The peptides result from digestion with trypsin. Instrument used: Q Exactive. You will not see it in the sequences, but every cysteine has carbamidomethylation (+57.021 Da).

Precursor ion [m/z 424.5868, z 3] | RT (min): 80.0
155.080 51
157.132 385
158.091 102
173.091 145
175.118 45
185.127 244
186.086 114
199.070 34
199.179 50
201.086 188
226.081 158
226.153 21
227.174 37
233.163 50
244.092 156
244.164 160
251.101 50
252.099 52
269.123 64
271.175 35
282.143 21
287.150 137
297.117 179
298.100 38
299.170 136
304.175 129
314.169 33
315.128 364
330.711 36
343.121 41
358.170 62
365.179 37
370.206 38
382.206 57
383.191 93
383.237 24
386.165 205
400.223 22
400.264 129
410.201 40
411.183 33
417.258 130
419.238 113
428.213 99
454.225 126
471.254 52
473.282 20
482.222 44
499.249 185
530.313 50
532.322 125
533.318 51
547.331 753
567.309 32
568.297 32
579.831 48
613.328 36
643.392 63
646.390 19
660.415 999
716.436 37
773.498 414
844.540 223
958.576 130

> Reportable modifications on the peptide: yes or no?
None to report.

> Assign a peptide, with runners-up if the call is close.
LAENALLFRPK
Probability correct: 0.99

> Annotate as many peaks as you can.
ion	m/z
a2	157.132
internal-NA-CO	158.091
internal-AE-CO	173.091
b2	185.127
internal-NA	186.086
internal-LL-CO	199.179
internal-AE	201.086
internal-EN-H2O	226.081
y2-H2O	226.153
internal-LL	227.174
internal-EN	244.092
y2	244.164
internal-AEN-H2O	297.117
internal-NAL	299.170
internal-FR	304.175
b3	314.169
internal-AEN	315.128
y5 2+	330.711
y3-NH3	383.237
internal-AENA	386.165
y3	400.264
b4-H2O	410.201
b4-NH3	411.183
internal-LFR	417.258
b4	428.213
a5	471.254
b5-NH3	482.222
b5	499.249
y4	547.331
y10 2+	579.831
y5-NH3	643.392
y5	660.415
y6	773.498
y7	844.540
y8	958.576

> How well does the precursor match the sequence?
We calculate m/z 424.5872, so the error is -0.9 ppm.

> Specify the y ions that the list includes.
y2, y3, y4, y5, y6, y7, y8 and y10.